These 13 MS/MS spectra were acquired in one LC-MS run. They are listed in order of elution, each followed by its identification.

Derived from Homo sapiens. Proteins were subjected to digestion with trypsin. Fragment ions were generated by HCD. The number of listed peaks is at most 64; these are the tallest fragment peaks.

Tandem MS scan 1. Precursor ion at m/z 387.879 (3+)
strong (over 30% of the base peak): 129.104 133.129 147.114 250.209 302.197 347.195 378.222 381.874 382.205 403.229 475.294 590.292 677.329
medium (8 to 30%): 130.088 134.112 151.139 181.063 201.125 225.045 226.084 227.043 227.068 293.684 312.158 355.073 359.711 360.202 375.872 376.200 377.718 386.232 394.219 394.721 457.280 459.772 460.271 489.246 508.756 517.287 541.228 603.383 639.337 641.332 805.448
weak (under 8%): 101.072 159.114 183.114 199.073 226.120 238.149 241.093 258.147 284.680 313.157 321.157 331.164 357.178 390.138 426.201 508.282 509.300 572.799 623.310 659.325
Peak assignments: {"147.114": "y1 +K", "347.195": "y3 +AE", "475.294": "y4 +K", "238.149": "y4^2", "603.383": "y5 +K", "302.197": "y5^2", "359.711": "y6^2 +D", "805.448": "y7 +S", "403.229": "y7^2", "459.772": "y8^2 +I", "517.287": "y9^2 +D", "357.178": "b3 +QDI", "129.104": "y1-H2O", "130.088": "y1-NH3", "258.147": "y2-H2O", "457.280": "y4-H2O", "293.684": "y5-NH3^2", "394.219": "y7-H2O^2", "508.282": "y9-H2O^2", "226.084": "b2-H2O", "227.068": "b2-NH3", "426.201": "b4-H2O", "541.228": "b5-H2O", "101.072": "a1", "381.874": "precursor-H2O^3", "382.205": "precursor-NH3^3", "183.114": "internal IS-H2O", "201.125": "internal IS", "331.164": "internal SDK"}
Best match: QDISDKKAEK
Certainty: very high
Modifications: none
Backbone bonds with an ion: 8 of 9
Organism: Homo sapiens

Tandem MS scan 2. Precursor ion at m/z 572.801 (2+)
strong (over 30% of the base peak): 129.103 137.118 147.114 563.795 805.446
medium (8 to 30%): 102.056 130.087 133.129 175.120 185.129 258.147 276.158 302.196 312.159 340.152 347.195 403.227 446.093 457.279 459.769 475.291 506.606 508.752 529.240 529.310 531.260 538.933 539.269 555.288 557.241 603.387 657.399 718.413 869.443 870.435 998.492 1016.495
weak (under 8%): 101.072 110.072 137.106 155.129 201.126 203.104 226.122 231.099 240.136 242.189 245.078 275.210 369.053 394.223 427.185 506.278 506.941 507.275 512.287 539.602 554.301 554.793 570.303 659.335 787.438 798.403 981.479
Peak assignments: {"147.114": "y1 +K", "276.158": "y2 +E", "347.195": "y3 +A", "475.291": "y4 +K", "603.387": "y5 +K", "302.196": "y5^2", "718.413": "y6 +D", "805.446": "y7 +S", "403.227": "y7^2", "459.769": "y8^2 +I", "340.152": "b3 +(-17.03)-QDI", "427.185": "b4 +S", "798.403": "b7 +DKK", "869.443": "b8 +A", "998.492": "b9 +E", "129.103": "y1-H2O", "130.087": "y1-NH3", "258.147": "y2-H2O", "457.279": "y4-H2O", "787.438": "y7-H2O", "394.223": "y7-H2O^2", "312.159": "a3", "563.795": "precursor-H2O^2", "201.126": "internal IS", "101.072": "imm Q", "102.056": "imm E"}
Best match: (-17.03)-QDISDKKAEK
Certainty: very high
Modifications: cyclisation to pyroglutamate on the N-terminus
Backbone bonds with an ion: 8 of 9
Organism: Homo sapiens

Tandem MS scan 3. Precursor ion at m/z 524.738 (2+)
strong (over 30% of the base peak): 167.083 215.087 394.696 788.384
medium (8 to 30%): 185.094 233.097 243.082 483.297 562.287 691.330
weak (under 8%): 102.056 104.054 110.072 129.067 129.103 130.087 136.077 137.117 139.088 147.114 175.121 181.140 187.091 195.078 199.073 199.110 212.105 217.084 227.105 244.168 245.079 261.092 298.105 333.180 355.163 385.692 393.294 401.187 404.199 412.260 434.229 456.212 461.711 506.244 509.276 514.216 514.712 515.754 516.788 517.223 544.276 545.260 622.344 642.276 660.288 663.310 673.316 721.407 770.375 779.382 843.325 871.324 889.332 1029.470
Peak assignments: {"147.114": "y1 +K", "333.180": "y3 +GE", "434.229": "y4 +T", "562.287": "y5 +Q", "691.330": "y6 +E", "788.384": "y7 +P", "394.696": "y7^2", "261.092": "b2 +(+42.01)-SM", "129.103": "y1-H2O", "130.087": "y1-NH3", "544.276": "y5-H2O", "545.260": "y5-NH3", "673.316": "y6-H2O", "770.375": "y7-H2O", "385.692": "y7-H2O^2", "243.082": "b2-H2O", "102.056": "a1", "233.097": "a2", "199.110": "internal PE-CO", "227.105": "internal PE", "355.163": "internal PEQ", "456.212": "internal PEQT", "642.276": "internal PEQTGE", "104.054": "imm M"}
Best match: (+42.01)-SMPEQTGEK
Certainty: very high
Modifications: acetylation on the N-terminus
Backbone bonds with an ion: 6 of 8
Organism: Homo sapiens

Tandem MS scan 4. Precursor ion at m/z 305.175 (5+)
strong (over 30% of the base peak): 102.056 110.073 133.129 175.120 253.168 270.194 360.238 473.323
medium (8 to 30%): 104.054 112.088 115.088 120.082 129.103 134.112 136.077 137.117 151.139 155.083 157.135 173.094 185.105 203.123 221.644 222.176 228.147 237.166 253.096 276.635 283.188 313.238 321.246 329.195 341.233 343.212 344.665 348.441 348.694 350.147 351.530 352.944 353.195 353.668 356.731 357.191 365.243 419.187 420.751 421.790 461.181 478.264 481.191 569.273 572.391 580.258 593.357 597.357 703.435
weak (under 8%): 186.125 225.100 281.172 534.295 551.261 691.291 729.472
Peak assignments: {"175.120": "y1 +R", "360.238": "y3 +GK", "473.323": "y4 +L", "237.166": "y4^2", "572.391": "y5 +V", "703.435": "y6 +M", "420.751": "y7^2 +H", "478.264": "y8^2 +D", "351.530": "y9^3 +P", "270.194": "b2 +LR", "341.233": "b3 +A", "343.212": "y3-NH3", "253.168": "b2-NH3", "313.238": "a3", "186.125": "internal GK", "225.100": "internal DH-CO", "228.147": "internal RA", "253.096": "internal DH", "350.147": "internal PDH", "357.191": "internal RAE", "481.191": "internal PDHM", "580.258": "internal PDHMV", "102.056": "imm E", "104.054": "imm M", "110.073": "imm H", "112.088": "imm R-NH3"}
Best match: LRAEPDHMVLGKR
Certainty: very high
Modifications: none
Backbone bonds with an ion: 10 of 12
Organism: Homo sapiens

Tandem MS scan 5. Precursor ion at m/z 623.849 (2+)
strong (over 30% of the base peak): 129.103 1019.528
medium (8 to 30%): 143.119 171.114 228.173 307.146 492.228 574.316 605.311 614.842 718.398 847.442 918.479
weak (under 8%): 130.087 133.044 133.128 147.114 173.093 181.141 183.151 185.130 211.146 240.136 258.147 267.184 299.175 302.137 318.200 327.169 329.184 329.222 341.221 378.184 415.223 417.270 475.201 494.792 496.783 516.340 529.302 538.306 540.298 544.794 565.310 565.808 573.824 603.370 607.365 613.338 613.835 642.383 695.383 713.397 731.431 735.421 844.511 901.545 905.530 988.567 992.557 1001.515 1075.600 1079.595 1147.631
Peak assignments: {"147.114": "y1 +K", "307.146": "y2 +C(+57.02)", "378.184": "y3 +A", "492.228": "y4 +N", "605.311": "y5 +L", "718.398": "y6 +L", "847.442": "y7 +E", "918.479": "y8 +A", "1019.528": "y9 +T", "1147.631": "y10 +K", "574.316": "y10^2", "228.173": "b2 +VK", "329.222": "b3 +T", "529.302": "b5 +AE", "642.383": "b6 +L", "129.103": "y1-H2O", "130.087": "y1-NH3", "475.201": "y4-NH3", "415.223": "y7-H2O^2", "1001.515": "y9-H2O", "565.310": "y10-H2O^2", "565.808": "y10-NH3^2", "211.146": "b2-NH3", "614.842": "precursor-H2O^2", "173.093": "internal TA", "299.175": "internal LNA", "302.137": "internal TAE", "341.221": "internal LLN", "133.044": "imm C(cam)"}
Best match: VKTAELLNAC(+57.02)K
Certainty: very high
Modifications: carbamidomethylation on C10
Backbone bonds with an ion: 10 of 10
Organism: Homo sapiens

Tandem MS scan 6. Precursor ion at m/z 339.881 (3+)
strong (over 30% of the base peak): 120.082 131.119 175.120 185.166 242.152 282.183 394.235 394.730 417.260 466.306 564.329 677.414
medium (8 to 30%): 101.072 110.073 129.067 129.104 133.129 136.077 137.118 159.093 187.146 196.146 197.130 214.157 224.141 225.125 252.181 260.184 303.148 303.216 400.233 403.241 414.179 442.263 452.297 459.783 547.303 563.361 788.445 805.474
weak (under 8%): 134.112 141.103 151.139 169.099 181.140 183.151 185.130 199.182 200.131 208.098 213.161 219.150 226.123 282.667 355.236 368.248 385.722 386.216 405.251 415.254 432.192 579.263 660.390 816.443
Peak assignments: {"175.120": "y1 +R", "303.216": "y2 +K", "417.260": "y3 +N", "564.329": "y4 +F", "282.667": "y4^2", "677.414": "y5 +I", "805.474": "y6 +Q", "403.241": "y6^2", "459.783": "y7^2 +L", "213.161": "b2 +VL", "400.233": "y3-NH3", "547.303": "y4-NH3", "660.390": "y5-NH3", "788.445": "y6-NH3", "394.730": "y6-NH3^2", "185.166": "a2", "214.157": "internal LQ-CO", "242.152": "internal LQ", "355.236": "internal LQI", "101.072": "imm Q", "120.082": "imm F"}
Best match: VLQIFNKR
Certainty: very high
Modifications: none
Backbone bonds with an ion: 7 of 7
Organism: Homo sapiens

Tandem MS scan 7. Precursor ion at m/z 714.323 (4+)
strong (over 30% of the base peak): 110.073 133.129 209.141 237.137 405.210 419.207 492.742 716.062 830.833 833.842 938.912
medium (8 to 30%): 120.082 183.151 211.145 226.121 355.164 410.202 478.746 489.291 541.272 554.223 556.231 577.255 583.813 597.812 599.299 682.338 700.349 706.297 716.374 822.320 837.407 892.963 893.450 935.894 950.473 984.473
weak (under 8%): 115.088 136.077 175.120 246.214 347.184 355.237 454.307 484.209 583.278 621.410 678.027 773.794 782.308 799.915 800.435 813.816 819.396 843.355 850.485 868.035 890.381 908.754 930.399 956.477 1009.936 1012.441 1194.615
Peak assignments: {"175.120": "y1 +R", "577.255": "y4 +C(+57.02)NQ", "706.297": "y5 +E", "843.355": "y6 +H", "930.399": "y7 +S", "782.308": "y12^2", "830.833": "y13^2 +P", "554.223": "y13^3", "935.894": "y15^2 +PI", "237.137": "b2 +HV", "599.299": "b5 +QYA", "700.349": "b6 +T", "837.407": "b7 +H", "419.207": "b7^2", "984.473": "b8 +F", "492.742": "b8^2", "541.272": "b9^2 +P", "1194.615": "b10 +I", "597.812": "b10^2", "773.794": "y12-NH3^2", "822.320": "y13-NH3^2", "347.184": "b3-H2O", "682.338": "b6-H2O", "819.396": "b7-H2O", "410.202": "b7-H2O^2", "209.141": "a2", "956.477": "a8", "183.151": "internal PI-CO", "211.145": "internal PI", "226.121": "internal PQ", "355.164": "internal PQE", "484.209": "internal PQEE", "110.073": "imm H", "120.082": "imm F", "136.077": "imm Y"}
Best match: HVQYATHFPIPQEESC(+57.02)SHEC(+57.02)NQR
Certainty: very high
Modifications: carbamidomethylation on C16 and carbamidomethylation on C20
Backbone bonds with an ion: 13 of 22
Organism: Homo sapiens

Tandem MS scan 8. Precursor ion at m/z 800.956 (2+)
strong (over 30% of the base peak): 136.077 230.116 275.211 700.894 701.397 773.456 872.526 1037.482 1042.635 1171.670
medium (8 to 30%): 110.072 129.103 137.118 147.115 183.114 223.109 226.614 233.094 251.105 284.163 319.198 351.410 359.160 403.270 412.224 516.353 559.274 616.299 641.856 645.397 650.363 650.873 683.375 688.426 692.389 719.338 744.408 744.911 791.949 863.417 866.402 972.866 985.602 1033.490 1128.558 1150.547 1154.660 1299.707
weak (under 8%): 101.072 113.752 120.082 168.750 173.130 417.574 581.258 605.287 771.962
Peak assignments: {"147.115": "y1 +K", "275.211": "y2 +K", "403.270": "y3 +Q", "516.353": "y4 +L", "645.397": "y5 +E", "773.456": "y6 +Q", "872.526": "y7 +V", "985.602": "y8 +L", "1042.635": "y9 +G", "1171.670": "y10 +E", "1299.707": "y11 +Q", "650.363": "y11^2", "700.894": "y12^2 +T", "744.408": "y13^2 +S", "559.274": "b5", "616.299": "b6 +G", "129.103": "y1-H2O", "1154.660": "y10-NH3", "641.856": "y11-NH3^2", "692.389": "y12-NH3^2", "183.114": "b2-H2O", "284.163": "b3-H2O", "412.224": "b4-H2O", "173.130": "a2", "791.949": "precursor-H2O^2", "230.116": "internal TQ", "359.160": "internal TQE", "101.072": "imm Q", "744.911": "y13^2 M+1"}
Best match: LSTQEGLVQELQKK
Certainty: very high
Modifications: none
Backbone bonds with an ion: 13 of 13
Organism: Homo sapiens

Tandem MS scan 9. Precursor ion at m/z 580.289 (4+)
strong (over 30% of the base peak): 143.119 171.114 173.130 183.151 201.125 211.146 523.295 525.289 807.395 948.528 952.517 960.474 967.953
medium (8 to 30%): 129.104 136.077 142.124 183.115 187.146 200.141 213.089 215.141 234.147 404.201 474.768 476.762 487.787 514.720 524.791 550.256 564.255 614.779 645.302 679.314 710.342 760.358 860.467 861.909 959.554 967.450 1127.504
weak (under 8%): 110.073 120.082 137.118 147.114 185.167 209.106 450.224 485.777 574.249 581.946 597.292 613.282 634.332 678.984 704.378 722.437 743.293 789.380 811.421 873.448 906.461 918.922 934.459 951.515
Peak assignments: {"147.114": "y1 +K", "234.147": "y2 +S", "450.224": "y4 +SE", "613.282": "y5 +Y", "710.342": "y6 +P", "807.395": "y7 +P", "404.201": "y7^2", "906.461": "y8 +V", "918.922": "y15^2", "967.450": "y16^2 +P", "645.302": "y16^3", "678.984": "y17^3 +T", "171.114": "b2 +AV", "873.448": "b8", "129.104": "y1-H2O", "789.380": "y7-H2O", "143.119": "a2", "110.073": "imm H", "120.082": "imm F", "136.077": "imm Y", "679.314": "y17^3 M+1", "967.953": "y16^2 M+1"}
Best match: AVITPDFEKNHC(+57.02)VPPYSESK
Certainty: very high
Modifications: carbamidomethylation on C12
Backbone bonds with an ion: 12 of 19
Organism: Homo sapiens

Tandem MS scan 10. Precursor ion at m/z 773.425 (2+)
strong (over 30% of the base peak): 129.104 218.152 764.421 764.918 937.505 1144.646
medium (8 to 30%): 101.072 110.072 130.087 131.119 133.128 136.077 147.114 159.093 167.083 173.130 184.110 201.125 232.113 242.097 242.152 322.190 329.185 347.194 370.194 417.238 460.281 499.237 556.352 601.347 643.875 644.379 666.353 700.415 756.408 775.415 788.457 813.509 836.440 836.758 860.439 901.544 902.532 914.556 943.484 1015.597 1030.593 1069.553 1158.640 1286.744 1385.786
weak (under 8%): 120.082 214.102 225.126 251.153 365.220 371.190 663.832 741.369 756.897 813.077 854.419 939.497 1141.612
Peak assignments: {"147.114": "y1 +K", "218.152": "y2 +A", "347.194": "y3 +E", "460.281": "y4 +L", "788.457": "y7 +NTL", "901.544": "y8 +I", "1030.593": "y9 +E", "1158.640": "y10 +Q", "1286.744": "y11 +K", "643.875": "y11^2", "129.104": "y1-H2O", "130.087": "y1-NH3", "201.125": "y2-NH3", "329.185": "y3-H2O", "1141.612": "y10-NH3", "242.097": "b2-H2O", "370.194": "b3-H2O", "499.237": "b4-NH3", "741.369": "b6-NH3", "371.190": "b6-NH3^2", "854.419": "b7-H2O", "1069.553": "b9-NH3", "101.072": "a1", "232.113": "a2", "764.421": "precursor-H2O^2", "764.918": "precursor-NH3^2", "644.379": "y11^2 M+1"}
Best match: QMKQEINTLLEAK
Certainty: very high
Modifications: none
Backbone bonds with an ion: 9 of 12
Organism: Homo sapiens

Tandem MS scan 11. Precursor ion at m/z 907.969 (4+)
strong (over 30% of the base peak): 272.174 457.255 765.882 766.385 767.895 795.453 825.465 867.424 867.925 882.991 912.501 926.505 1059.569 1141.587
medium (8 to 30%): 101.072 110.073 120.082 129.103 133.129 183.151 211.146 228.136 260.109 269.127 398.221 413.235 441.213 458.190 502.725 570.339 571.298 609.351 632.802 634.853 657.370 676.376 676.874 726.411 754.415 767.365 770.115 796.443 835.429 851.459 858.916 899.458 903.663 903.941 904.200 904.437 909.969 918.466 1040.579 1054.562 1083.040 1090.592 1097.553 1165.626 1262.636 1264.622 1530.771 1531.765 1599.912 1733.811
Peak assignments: {"272.174": "y2 +PR", "457.255": "y4 +GQ", "570.339": "y5 +I", "657.370": "y6 +S", "825.465": "y8 +PA", "413.235": "y8^2", "912.501": "y9 +S", "1059.569": "y10 +F", "867.424": "y17^2", "609.351": "b5", "795.453": "b7 +SV", "926.505": "b8 +M", "1054.562": "b9 +Q", "1141.587": "b10 +S", "571.298": "b10^2", "754.415": "b14^2", "835.429": "y17-CH4SO^2", "858.916": "y17-NH3^2", "183.151": "internal PL-CO", "211.146": "internal PL", "228.136": "internal NI", "260.109": "internal MQ", "441.213": "internal PGTGQ", "101.072": "imm Q", "120.082": "imm F", "867.925": "y17^2 M+1"}
Best match: RQPNISVMQSPLVGVTSTPGTGQSM(+15.99)FSPASIGQPR
Certainty: high
Modifications: oxidation on M25
Backbone bonds with an ion: 14 of 34
Organism: Homo sapiens

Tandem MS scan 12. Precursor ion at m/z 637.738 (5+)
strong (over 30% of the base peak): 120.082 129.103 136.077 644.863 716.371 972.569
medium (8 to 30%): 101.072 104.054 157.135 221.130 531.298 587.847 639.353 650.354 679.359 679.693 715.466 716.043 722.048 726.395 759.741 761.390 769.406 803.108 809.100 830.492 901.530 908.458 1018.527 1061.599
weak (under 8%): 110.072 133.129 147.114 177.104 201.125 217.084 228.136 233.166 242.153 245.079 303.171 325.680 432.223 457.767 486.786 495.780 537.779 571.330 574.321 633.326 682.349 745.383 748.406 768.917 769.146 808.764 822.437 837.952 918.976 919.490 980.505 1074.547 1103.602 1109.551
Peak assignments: {"147.114": "y1 +K", "574.321": "y5", "980.505": "y8 +YDK", "1109.551": "y9 +E", "768.917": "y13^2", "918.976": "y15^2 +YH", "1018.527": "y17^2 +AQ", "679.359": "y17^3", "722.048": "y18^3 +Q", "759.741": "y19^3 +L", "808.764": "y20^3 +F", "633.326": "b5", "761.390": "b6 +Q", "908.458": "b7 +F", "129.103": "y1-H2O", "101.072": "imm Q", "110.072": "imm H", "120.082": "imm F", "136.077": "imm Y", "679.693": "y17^3 M+1", "809.100": "y20^3 M+1"}
Best match: IKDEFQFLQAQYHSLKVEYDKLANEK
Certainty: high
Modifications: none
Backbone bonds with an ion: 11 of 25
Organism: Homo sapiens

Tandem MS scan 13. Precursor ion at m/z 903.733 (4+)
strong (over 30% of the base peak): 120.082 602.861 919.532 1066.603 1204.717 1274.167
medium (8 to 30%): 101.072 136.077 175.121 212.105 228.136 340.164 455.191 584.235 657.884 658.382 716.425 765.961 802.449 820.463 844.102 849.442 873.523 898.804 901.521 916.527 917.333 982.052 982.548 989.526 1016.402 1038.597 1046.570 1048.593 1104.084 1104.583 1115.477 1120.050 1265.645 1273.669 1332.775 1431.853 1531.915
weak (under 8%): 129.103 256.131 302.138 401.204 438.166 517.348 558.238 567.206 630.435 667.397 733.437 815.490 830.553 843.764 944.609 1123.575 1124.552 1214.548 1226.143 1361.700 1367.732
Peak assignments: {"175.121": "y1 +R", "517.348": "y4 +TLK", "630.435": "y5 +L", "830.553": "y7 +SL", "1204.717": "y10 +PYN", "602.861": "y10^2", "1332.775": "y11 +Q", "1431.853": "y12 +V", "716.425": "y12^2", "765.961": "y13^2 +V", "815.490": "y14^2 +V", "916.527": "y16^2 +SD", "982.052": "y17^2 +M", "1046.570": "y18^2 +E", "1104.084": "y19^2 +D", "1273.669": "y22^2 +PNQ", "849.442": "y22^3", "733.437": "b6", "820.463": "b7 +S", "919.532": "b8 +V", "1066.603": "b9 +F", "657.884": "y11-H2O^2", "658.382": "y11-NH3^2", "802.449": "b7-H2O", "901.521": "b8-H2O", "1048.593": "b9-H2O", "212.105": "internal PN", "228.136": "internal VQ", "302.138": "internal SDV", "340.164": "internal PNQ", "401.204": "internal SDVV", "455.191": "internal PNQD", "584.235": "internal PNQDE", "101.072": "imm Q", "120.082": "imm F", "136.077": "imm Y", "982.548": "y17^2 M+1", "1104.583": "y19^2 M+1", "1274.167": "y22^2 M+1"}
Best match: KLVQTYSVFPNQDEMSDVVVQPYNSLLTLKR
Certainty: very high
Modifications: none
Backbone bonds with an ion: 17 of 30
Organism: Homo sapiens